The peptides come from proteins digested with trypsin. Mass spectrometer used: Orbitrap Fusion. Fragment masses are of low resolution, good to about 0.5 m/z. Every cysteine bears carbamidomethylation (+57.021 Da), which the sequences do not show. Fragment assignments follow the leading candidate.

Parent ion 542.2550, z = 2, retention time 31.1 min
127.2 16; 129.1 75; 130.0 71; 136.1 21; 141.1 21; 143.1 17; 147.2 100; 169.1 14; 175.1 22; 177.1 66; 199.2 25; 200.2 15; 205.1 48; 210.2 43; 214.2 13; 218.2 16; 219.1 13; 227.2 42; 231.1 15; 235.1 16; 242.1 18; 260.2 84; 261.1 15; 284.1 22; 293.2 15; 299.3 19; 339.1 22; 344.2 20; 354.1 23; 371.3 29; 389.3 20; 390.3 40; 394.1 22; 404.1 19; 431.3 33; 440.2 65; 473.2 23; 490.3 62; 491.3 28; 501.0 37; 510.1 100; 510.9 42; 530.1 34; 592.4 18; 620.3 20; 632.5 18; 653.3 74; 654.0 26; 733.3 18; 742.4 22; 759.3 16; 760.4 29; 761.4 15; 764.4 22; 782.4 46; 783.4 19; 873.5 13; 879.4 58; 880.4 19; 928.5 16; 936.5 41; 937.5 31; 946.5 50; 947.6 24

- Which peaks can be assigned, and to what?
  y_1 +K	147.2
y_2 +L	260.2
y_3 +E	389.3
y_4 +T	490.3
y_5 +Y	653.3
y_6 +E	782.4
y_7 +P	879.4
y_7(2+)	440.2
y_8 +G	936.5
b_2 +M[+15.9949]G	205.1
y_1-H2O	129.1
y_2-H2O	242.1
y_3-H2O	371.3
y_6-H2O	764.4
b_3-H2O	284.1
a_2	177.1
b_4 or y_7-H2O(2+)	431.3
Imm-Y	136.1
y_4 13C	491.3
y_6 13C	783.4
y_7 13C	880.4

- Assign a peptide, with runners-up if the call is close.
  #1 M[+15.9949]GPEYTELK (99%)

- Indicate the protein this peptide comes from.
  Lipoyl synthase (lipA, A0R075), residues 35 to 43.

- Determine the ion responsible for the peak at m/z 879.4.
  That peak, m/z 879.4, is y_7: the last 7 residues (PEYTELK), charge 1+.